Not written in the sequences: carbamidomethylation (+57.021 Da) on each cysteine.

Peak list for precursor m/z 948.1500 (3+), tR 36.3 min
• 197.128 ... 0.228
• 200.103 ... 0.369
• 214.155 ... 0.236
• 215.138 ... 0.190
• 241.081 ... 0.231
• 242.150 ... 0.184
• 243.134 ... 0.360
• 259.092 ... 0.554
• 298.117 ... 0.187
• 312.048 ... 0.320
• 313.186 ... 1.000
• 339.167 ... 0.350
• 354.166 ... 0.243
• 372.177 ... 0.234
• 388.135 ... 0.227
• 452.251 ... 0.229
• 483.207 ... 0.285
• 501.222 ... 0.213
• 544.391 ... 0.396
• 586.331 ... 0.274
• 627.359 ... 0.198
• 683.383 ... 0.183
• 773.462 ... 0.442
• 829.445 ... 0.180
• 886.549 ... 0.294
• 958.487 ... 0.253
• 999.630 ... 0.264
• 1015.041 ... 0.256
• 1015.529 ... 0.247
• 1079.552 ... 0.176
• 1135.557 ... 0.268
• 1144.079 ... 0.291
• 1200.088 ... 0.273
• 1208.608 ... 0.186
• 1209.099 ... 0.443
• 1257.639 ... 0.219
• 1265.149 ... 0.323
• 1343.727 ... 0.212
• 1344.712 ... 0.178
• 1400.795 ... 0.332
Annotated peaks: 544.391 -> y4, 773.462 -> y6, 886.549 -> y7, 999.630 -> y8, 1400.795 -> y12, 829.445 -> y14 2+, 958.487 -> y16 2+, 1015.041 -> y17 2+, 1079.552 -> y18 2+, 1144.079 -> y19 2+, 1208.608 -> y20 2+, 1265.149 -> y21 2+, 313.186 -> b3, 1135.557 -> y19-NH3 2+, 1200.088 -> y20-NH3 2+, 200.103 -> internal-AQ, 214.155 -> internal-QL-CO, 215.138 -> internal-LE-CO, 241.081 -> internal-EE-H2O, 242.150 -> internal-QL, 243.134 -> internal-LE, 259.092 -> internal-EE, 354.166 -> internal-LEE-H2O, 372.177 -> internal-LEE, 388.135 -> internal-EEE, 501.222 -> internal-LEEE, 1209.099 -> y20 2+ iso1
Peptide call: IAQLEEELEEEQGNTELINDRLKK isolated at M+1
Chance of being right: 85%
Alternative assignments: -
Modified residues: none | Explained intensity: 73% | Bonds covered: 12 of 23 | Source protein: Myosin-9 (MYH9, P35579) | Location: 1731-1754 | Precursor neutral mass: 2841.428 Da (M+1 peak) | Order not shown by the fragments: I1-Q3, E11-Q12, G13-E16, N19-D20, R21-K24

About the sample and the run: The sample was taken from Homo sapiens. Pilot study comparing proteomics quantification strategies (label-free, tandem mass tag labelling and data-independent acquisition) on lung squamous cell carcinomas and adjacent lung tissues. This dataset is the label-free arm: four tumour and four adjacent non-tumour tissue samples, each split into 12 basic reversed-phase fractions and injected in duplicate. Recorded for this sample: material: lung tissue; clinical group: lung squamous cell carcinoma tumor; method: label-free LC-MS/MS, Q Exactive, basic reversed-phase fractionation; fraction: bRPLC fraction 05. Protease: trypsin. Fragmentation by HCD.